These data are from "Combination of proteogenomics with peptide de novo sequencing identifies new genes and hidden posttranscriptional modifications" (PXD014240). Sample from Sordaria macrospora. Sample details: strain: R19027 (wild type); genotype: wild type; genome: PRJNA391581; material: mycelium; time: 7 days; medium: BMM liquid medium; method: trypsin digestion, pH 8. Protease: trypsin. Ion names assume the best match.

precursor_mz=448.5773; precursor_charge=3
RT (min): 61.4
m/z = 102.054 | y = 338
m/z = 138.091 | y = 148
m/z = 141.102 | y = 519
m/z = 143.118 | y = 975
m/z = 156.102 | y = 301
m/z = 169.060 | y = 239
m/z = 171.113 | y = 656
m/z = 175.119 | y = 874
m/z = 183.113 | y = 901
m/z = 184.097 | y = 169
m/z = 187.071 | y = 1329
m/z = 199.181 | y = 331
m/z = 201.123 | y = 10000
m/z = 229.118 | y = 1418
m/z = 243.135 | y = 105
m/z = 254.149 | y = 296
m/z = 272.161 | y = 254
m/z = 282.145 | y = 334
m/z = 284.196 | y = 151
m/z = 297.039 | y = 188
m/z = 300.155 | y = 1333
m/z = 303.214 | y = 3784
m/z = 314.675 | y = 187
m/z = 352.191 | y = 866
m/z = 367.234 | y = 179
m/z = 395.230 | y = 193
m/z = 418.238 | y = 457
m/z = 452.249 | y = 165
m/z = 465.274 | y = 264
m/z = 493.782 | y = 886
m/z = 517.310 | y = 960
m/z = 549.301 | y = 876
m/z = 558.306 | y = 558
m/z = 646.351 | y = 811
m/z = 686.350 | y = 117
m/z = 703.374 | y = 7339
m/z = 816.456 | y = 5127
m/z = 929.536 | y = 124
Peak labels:
175.12  y1
303.21  y2
418.24  y3
517.31  y4
646.35  y5
703.37  y6
352.19  y6++
816.46  y7
929.54  y8
465.27  y8++
493.78  y9++
558.31  y10++
229.12  b2
314.68  y5-H2O++
686.35  y6-NH3
549.30  y10-H2O++
201.12  a2
143.12  int. GL-CO
169.06  int. EG-H2O
171.11  int. GL
187.07  int. EG
243.14  int. LE
282.15  int. LEG-H2O
284.20  int. GLL
300.16  int. LEG
102.05  immonium E
Interpretation: DLEGLLGEVDKR
Match probability: 99%
PTMs: none
Elemental formula: C57H98N16O21
Precursor error: +0.6 ppm
Share of listed intensity explained: 92%
Backbone bonds with an ion: 10 of 11
Protein: Phosphoketolase (SMACR_08757, A0A8S8ZI24)
Residues: 778-789
Order not shown by the fragments: D1-L2